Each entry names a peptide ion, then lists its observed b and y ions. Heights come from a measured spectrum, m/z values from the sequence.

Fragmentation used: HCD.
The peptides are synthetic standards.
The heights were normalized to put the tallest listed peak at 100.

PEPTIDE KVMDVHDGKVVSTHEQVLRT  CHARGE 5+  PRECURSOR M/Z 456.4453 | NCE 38
120.066=31 "y1"
228.171=9 "b2"
276.167=41 "y2"
389.251=56 "y3"
441.743=97 "y7^2+"
474.238=22 "b4"
488.319=56 "y4"
492.267=28 "y8^2+"
505.758=9 "b9^2+"
535.783=63 "y9^2+"
555.292=6 "b10^2+"
569.304=22 "y15^3+"
573.307=6 "b5"
585.317=31 "y10^2+"
602.327=6 "y16^3+"
616.378=84 "y5"
634.852=6 "y11^2+"
668.351=3 "b18^3+"
727.410=16 "y13^2+"
745.420=100 "y6"
784.923=6 "y14^2+"
882.479=34 "y7"
983.527=9 "y8"
1070.559=12 "y9"
1169.627=6 "y10"

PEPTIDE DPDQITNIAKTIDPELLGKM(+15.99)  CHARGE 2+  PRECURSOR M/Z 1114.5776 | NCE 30
166.053=8 "y1"
213.087=5 "b2"
294.148=23 "y2"
328.114=9 "b3"
351.170=64 "y3"
456.173=44 "b4"
464.254=29 "y4"
569.257=29 "b5"
577.338=10 "y5"
670.304=12 "b6"
713.365=4 "b13^2+"
784.347=14 "b7"
803.433=100 "y7"
826.412=8 "b15^2+"
830.453=3 "y15^2+"
882.954=6 "b16^2+"
886.995=3 "y16^2+"
897.431=30 "b8"
918.460=13 "y8"
951.024=5 "y17^2+"
968.468=15 "b9"
1008.538=6 "y18^2+"
1031.544=4 "y9"
1057.064=30 "y19^2+"
1132.592=13 "y10"
1197.611=10 "b11"
1260.687=8 "y11"
1310.695=22 "b12"
1331.724=16 "y12"
1425.722=48 "b13"
1444.808=5 "y13"
1558.851=5 "y14"
1659.899=8 "y15"
1764.901=4 "b16"
1877.985=3 "b17"

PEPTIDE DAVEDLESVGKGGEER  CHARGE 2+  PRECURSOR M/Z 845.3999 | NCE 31
175.119=15 "y1"
187.071=33 "b2"
286.140=34 "b3"
304.162=26 "y2"
415.182=14 "b4"
459.736=6 "y9^2+"
490.226=7 "y4"
524.257=7 "y10^2+"
530.209=24 "b5"
547.247=51 "y5"
580.799=30 "y11^2+"
629.302=2 "b13^2+"
638.312=21 "y12^2+"
643.293=24 "b6"
675.342=16 "y6"
693.823=8 "b14^2+"
702.834=44 "y13^2+"
732.363=100 "y7"
752.368=36 "y14^2+"
772.336=13 "b7"
787.886=26 "y15^2+"
831.432=32 "y8"
859.368=10 "b8"
918.464=80 "y9"
958.436=2 "b9"
1047.506=68 "y10"
1160.591=26 "y11"
1257.596=2 "b13"
1275.618=34 "y12"
1386.638=11 "b14"
1404.660=37 "y13"
1515.681=2 "b15"

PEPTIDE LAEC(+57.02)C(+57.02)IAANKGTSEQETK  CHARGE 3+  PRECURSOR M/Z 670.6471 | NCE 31
147.113=12 "y1"
185.128=70 "b2"
248.160=32 "y2"
314.171=12 "b3"
377.203=6 "y3"
474.202=5 "b4"
504.254=10 "y9^2+"
505.262=9 "y4"
561.275=13 "y10^2+"
566.268=7 "b10^2+"
596.794=22 "y11^2+"
632.312=57 "y12^2+"
634.232=6 "b5"
688.854=35 "y13^2+"
721.336=17 "y6"
768.870=51 "y14^2+"
818.354=3 "b7"
822.384=10 "y7"
848.885=79 "y15^2+"
879.405=52 "y8"
913.406=100 "y16^2+"
948.925=76 "y17^2+"
1007.500=12 "y9"
1121.543=13 "y10"
1192.580=18 "y11"
1263.618=24 "y12"
1376.702=6 "y13"
1536.732=3 "y14"

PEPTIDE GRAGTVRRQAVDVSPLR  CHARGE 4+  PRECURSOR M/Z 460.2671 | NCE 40
175.119=58 "y1"
193.132=11 "y3^2+"
214.130=3 "b2"
236.648=3 "y4^2+"
285.507=3 "b8^3+"
288.203=11 "y2"
328.193=6 "b9^3+"
351.872=6 "b10^3+"
384.895=6 "b11^3+"
385.256=44 "y3"
423.237=100 "b12^3+"
427.757=12 "b8^2+"
443.236=3 "b5"
456.260=9 "b13^3+"
472.288=37 "y4"
485.271=16 "b14^3+"
491.786=4 "b9^2+"
492.777=2 "y9^2+"
517.622=4 "b15^3+"
527.305=3 "b10^2+"
542.305=19 "b6"
555.317=2 "b16^3+"
571.356=30 "y5"
576.839=6 "b11^2+"
634.353=6 "b12^2+"
683.887=2 "b13^2+"
686.383=16 "y6"
785.452=2 "y7"

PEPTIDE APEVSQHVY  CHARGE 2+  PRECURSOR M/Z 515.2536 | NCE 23
169.097=15 "b2"
182.081=5 "y1"
281.150=7 "y2"
298.140=16 "b3"
317.153=2 "y5^2+"
375.182=16 "b7^2+"
397.208=9 "b4"
418.208=4 "y3"
424.717=40 "b8^2+"
431.209=2 "y7^2+"
479.735=100 "y8^2+"
484.240=2 "b5"
546.267=2 "y4"
633.299=15 "y5"
732.367=10 "y6"
749.358=7 "b7"
848.426=2 "b8"
861.410=13 "y7"
958.463=2 "y8"

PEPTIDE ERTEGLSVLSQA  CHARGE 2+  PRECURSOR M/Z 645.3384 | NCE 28
218.114=31 "y2"
286.151=2 "b2"
305.146=43 "y3"
387.199=4 "b3"
418.230=14 "y4"
436.727=19 "b8^2+"
493.269=18 "b9^2+"
516.241=5 "b4"
517.298=2 "y5"
536.785=15 "b10^2+"
573.263=2 "b5"
600.815=5 "b11^2+"
604.330=2 "y6"
686.347=22 "b6"
773.379=24 "b7"
872.447=100 "b8"
985.531=99 "b9"
1072.563=41 "b10"

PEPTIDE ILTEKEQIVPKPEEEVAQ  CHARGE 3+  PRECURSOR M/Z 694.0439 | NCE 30
147.076=100 "y1"
218.114=65 "y2"
227.175=14 "b2"
317.182=2 "y3"
328.223=4 "b3"
421.735=2 "b7^2+"
457.266=4 "b4"
478.277=3 "b8^2+"
527.811=1 "b9^2+"
585.361=3 "b5"
714.403=7 "b6"
801.362=2 "y7"
812.433=2 "y14^2+"
817.954=3 "b14^2+"
842.462=18 "b7"
882.475=29 "b15^2+"
932.009=11 "b16^2+"
955.546=25 "b8"
967.528=7 "b17^2+"
1026.510=10 "y9"
1054.614=40 "b9"
1125.579=1 "y10"
1279.762=2 "b11"

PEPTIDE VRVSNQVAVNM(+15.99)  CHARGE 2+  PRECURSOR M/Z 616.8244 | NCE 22
166.053=44 "y1"
256.177=3 "b2"
280.096=88 "y2"
379.165=24 "y3"
392.227=3 "b7^2+"
427.746=14 "b8^2+"
442.277=2 "b4"
450.202=24 "y4"
477.280=9 "b9^2+"
534.301=4 "b10^2+"
549.270=5 "y5"
556.320=3 "b5"
684.379=10 "b6"
783.447=41 "b7"
791.372=1 "y7"
854.484=52 "b8"
953.553=100 "b9"
977.472=2 "y9"
1067.596=25 "b10"

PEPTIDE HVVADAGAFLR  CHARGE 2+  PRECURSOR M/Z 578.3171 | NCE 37
175.119=26 "y1"
237.135=76 "b2"
288.203=3 "y2"
336.203=9 "b3"
407.240=2 "b4"
435.271=3 "y3"
460.253=2 "y9^2+"
506.309=2 "y4"
522.267=2 "b5"
563.330=6 "y5"
634.367=79 "y6"
650.326=1 "b7"
721.363=2 "b8"
749.394=13 "y7"
820.431=32 "y8"
919.500=100 "y9"
1018.568=28 "y10"

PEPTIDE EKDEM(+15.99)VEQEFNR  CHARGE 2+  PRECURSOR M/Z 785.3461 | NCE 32
175.119=21 "y1"
258.145=10 "b2"
289.162=17 "y2"
373.172=23 "b3"
436.230=34 "y3"
502.214=10 "b4"
565.273=35 "y4"
649.250=5 "b5"
693.331=54 "y5"
720.825=17 "y11^2+"
748.318=6 "b6"
822.374=100 "y6"
877.361=2 "b7"
921.442=73 "y7"
1068.478=21 "y8"
1197.521=17 "y9"
1312.547=42 "y10"

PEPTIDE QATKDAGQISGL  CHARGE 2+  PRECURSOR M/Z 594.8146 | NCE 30
132.102=70 "y1"
189.123=81 "y2"
200.103=19 "b2"
276.155=100 "y3"
301.151=7 "b3"
336.669=3 "b7^2+"
389.239=19 "y4"
400.698=34 "b8^2+"
457.241=15 "b9^2+"
500.757=11 "b10^2+"
529.267=11 "b11^2+"
544.273=6 "b5"
615.310=8 "b6"
672.331=15 "b7"
800.390=64 "b8"
888.479=10 "y9"
913.474=30 "b9"
989.526=18 "y10"
1000.506=7 "b10"
1057.527=7 "b11"
1060.563=4 "y11"

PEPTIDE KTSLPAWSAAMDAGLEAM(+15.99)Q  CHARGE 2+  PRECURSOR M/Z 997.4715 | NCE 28
147.076=41 "y1"
294.112=100 "y2"
365.149=52 "y3"
430.266=47 "b4"
494.192=19 "y4"
598.356=21 "b6"
664.297=16 "y6"
694.337=13 "b14^2+"
735.334=18 "y7"
750.879=5 "b15^2+"
784.435=37 "b7"
815.401=16 "b16^2+"
850.361=13 "y8"
850.919=17 "b17^2+"
871.467=14 "b8"
942.504=21 "b9"
981.402=11 "y9"
1013.541=25 "b10"
1052.439=9 "y10"
1144.582=21 "b11"
1210.508=6 "y12"
1259.609=16 "b12"
1330.646=15 "b13"
1387.667=9 "b14"
1500.752=11 "b15"
1629.794=7 "b16"

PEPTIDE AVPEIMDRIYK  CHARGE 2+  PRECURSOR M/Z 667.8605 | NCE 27
147.113=2 "y1"
171.113=3 "b2"
310.176=2 "y2"
579.361=2 "y4"
582.808=100 "y9^2+"
632.342=2 "y10^2+"
694.388=1 "y5"
825.429=5 "y6"
938.513=5 "y7"
1025.545=1 "b9"
1067.555=2 "y8"
1164.608=12 "y9"